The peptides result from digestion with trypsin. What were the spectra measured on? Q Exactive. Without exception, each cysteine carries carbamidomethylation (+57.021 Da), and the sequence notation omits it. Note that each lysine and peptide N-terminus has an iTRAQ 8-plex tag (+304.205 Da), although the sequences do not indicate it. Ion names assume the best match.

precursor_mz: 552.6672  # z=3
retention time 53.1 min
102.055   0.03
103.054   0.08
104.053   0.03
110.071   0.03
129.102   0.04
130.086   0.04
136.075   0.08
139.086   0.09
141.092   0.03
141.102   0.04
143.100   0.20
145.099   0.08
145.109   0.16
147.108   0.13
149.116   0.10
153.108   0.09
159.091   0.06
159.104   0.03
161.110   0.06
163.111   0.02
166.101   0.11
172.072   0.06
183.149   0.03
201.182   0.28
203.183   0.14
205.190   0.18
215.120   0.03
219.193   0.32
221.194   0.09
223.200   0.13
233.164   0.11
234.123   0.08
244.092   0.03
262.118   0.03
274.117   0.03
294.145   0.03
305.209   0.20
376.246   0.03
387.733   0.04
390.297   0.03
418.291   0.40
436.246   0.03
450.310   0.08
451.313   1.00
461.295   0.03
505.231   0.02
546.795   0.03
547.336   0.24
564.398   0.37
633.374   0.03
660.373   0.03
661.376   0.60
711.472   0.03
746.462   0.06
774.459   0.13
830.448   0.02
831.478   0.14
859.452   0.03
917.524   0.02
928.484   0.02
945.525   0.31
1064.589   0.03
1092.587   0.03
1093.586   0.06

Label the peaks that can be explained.
451.31 y1 +K, 564.40 y2 +I, 711.47 y3 +F, 418.29 b1 +L, 547.34 b2 +E, 661.38 b3 +N, 774.46 b4 +I, 831.48 b5 +G, 945.53 b6 +N, 1092.59 b7 +F, 928.48 b6-NH3, 390.30 a1, 633.37 a3, 746.46 a4, 917.52 a6, 1064.59 a7, 172.07 int. GN, 234.12 int. NF-CO, 244.09 int. EN, 262.12 int. NF, 102.06 immonium E, 305.21 cleaved tag

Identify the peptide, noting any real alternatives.
LENIGNFIK (0.99)

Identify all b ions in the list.
b1, b2, b3, b4, b5, b6 and b7.

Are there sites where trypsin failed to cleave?
No site was missed.

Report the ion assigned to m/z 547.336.
That's b2 at m/z 547.336, in other words the first 2 residues (LE), charge 1+.